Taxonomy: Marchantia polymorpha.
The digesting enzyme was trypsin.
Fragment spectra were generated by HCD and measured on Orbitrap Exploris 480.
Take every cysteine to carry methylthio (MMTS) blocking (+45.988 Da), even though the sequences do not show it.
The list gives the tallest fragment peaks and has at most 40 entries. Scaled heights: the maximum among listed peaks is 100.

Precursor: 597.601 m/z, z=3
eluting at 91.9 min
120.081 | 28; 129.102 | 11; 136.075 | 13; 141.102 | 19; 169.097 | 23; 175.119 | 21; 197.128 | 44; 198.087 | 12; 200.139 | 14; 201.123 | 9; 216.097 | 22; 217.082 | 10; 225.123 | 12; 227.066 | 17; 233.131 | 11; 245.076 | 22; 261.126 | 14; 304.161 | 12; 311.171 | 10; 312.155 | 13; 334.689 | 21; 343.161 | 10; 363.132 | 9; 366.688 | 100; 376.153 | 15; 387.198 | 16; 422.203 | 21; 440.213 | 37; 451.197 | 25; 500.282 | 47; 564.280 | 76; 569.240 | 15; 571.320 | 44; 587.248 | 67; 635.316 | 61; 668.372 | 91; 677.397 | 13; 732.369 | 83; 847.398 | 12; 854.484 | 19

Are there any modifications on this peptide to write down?
Yes, the peptide has cyclisation to pyroglutamate on the N-terminus, oxidation on M5 and oxidation on M13.

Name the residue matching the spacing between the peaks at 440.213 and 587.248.
It works out to 147.035, which fits methionine (M) with oxidation (residue mass 147.035).

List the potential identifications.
{"(pyro)-QLSQM(ox)LDEDPALM(ox)ER": "99%"}

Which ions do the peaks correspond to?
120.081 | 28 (n/a); 129.102 | 11 (n/a); 136.075 | 13 (n/a); 141.102 | 19 (PA-CO internal); 169.097 | 23 (PA internal); 175.119 | 21 (y1); 197.128 | 44 (a2); 198.087 | 12 (SQ-H2O internal); 200.139 | 14 (n/a); 201.123 | 9 (LS internal); 216.097 | 22 (SQ internal); 217.082 | 10 (DE-CO internal); 225.123 | 12 (b2); 227.066 | 17 (DE-H2O internal); 233.131 | 11 (M(ox)L-CO internal); 245.076 | 22 (DE internal); 261.126 | 14 (M(ox)L internal); 304.161 | 12 (y2); 311.171 | 10 (n/a); 312.155 | 13 (b3); 334.689 | 21 (y6-CH4SO++); 343.161 | 10 (n/a); 363.132 | 9 (SQM(ox) internal); 366.688 | 100 (y6++); 376.153 | 15 (M(ox)LD internal); 387.198 | 16 (y3-CH4SO); 422.203 | 21 (b4-H2O); 440.213 | 37 (b4); 451.197 | 25 (y3); 500.282 | 47 (y4-CH4SO); 564.280 | 76 (y4); 569.240 | 15 (b5-H2O); 571.320 | 44 (y5-CH4SO); 587.248 | 67 (b5); 635.316 | 61 (y5); 668.372 | 91 (y6-CH4SO); 677.397 | 13 (n/a); 732.369 | 83 (y6); 847.398 | 12 (y7); 854.484 | 19 (n/a)

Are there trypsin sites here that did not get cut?
Missed cleavages: none.

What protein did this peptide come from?
Dynamin-related protein 1E (Mp_4g10080, A0AAF6B8B5), residues 570 to 584 (other genes whose proteins hold it: 1).

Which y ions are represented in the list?
y1, y2, y3, y4, y5, y6 and y7.